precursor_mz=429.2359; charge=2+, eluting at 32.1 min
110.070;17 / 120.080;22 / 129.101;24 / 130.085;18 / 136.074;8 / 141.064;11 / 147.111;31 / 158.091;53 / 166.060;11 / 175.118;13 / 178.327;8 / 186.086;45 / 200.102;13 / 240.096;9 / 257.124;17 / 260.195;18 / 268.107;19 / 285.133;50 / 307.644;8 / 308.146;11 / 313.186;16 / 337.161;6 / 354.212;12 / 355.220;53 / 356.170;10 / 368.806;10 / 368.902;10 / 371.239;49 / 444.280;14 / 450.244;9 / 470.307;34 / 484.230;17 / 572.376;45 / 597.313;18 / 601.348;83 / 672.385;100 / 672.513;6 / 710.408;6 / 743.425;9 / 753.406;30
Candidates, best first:
1) NAAMVPVR: 99%
Modifications: none | Precursor error: -1.9 ppm | Share of listed intensity explained: 45% | Backbone bonds with an ion: 6 of 7
What each peak is:
* 175.118 = y1
* 371.239 = y3
* 470.307 = y4
* 601.348 = y5
* 672.385 = y6
* 743.425 = y7
* 186.086 = b2
* 257.124 = b3
* 354.212 = y3-NH3
* 240.096 = b3-NH3
* 158.091 = a2

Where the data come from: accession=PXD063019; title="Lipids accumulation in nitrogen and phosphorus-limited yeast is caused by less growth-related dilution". Organisms in this study: Yarrowia lipolytica and Rhodotorula toruloides. Sample details: strain: IFO0880; material: cells; method: label-free data-dependent acquisition, Orbitrap Fusion Lumos. Protease: trypsin. Dissociation method: HCD.